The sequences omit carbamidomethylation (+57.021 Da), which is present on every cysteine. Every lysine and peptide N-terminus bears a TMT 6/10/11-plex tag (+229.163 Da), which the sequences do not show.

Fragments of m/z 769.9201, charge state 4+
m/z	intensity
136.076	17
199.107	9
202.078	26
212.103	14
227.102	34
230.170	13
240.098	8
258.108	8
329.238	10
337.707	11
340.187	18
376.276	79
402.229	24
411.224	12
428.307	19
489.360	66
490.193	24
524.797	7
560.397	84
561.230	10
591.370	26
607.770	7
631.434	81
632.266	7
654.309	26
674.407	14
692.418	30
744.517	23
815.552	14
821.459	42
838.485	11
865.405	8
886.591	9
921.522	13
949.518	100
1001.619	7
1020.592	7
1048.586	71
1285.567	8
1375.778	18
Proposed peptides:
1) VVYTEQVPEIANEPNYDAALAALK - high
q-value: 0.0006
Protein: Thiol peroxidase (tpx, A0A411DM60)
Position in protein: 143-166
Observed mass: 3075.651 Da
Explained peaks:
136.076	17	Imm-Y
199.107	9	int PE-CO
202.078	26	?
212.103	14	int PN
227.102	34	int PE
230.170	13	intact tag
240.098	8	int EQ-H2O
258.108	8	int EQ
329.238	10	b1
337.707	11	?
340.187	18	int PEI
376.276	79	y1
402.229	24	?
411.224	12	int PEIA
428.307	19	b2
489.360	66	y2
490.193	24	int PNYD
524.797	7	?
560.397	84	y3
561.230	10	int PNYDA
591.370	26	b3
607.770	7	?
631.434	81	y4
632.266	7	int PNYDAA
654.309	26	int PEIANE
674.407	14	b4-H2O
692.418	30	b4
744.517	23	y5
815.552	14	y6
821.459	42	b5
838.485	11	?
865.405	8	?
886.591	9	y7
921.522	13	a6
949.518	100	b6
1001.619	7	y8
1020.592	7	a7
1048.586	71	b7
1285.567	8	?
1375.778	18	y11

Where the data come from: Sample: Chryseobacterium sp. P567. Proteins were digested with trypsin. Acquisition details: instrument Orbitrap Exploris 480, fragmentation HCD.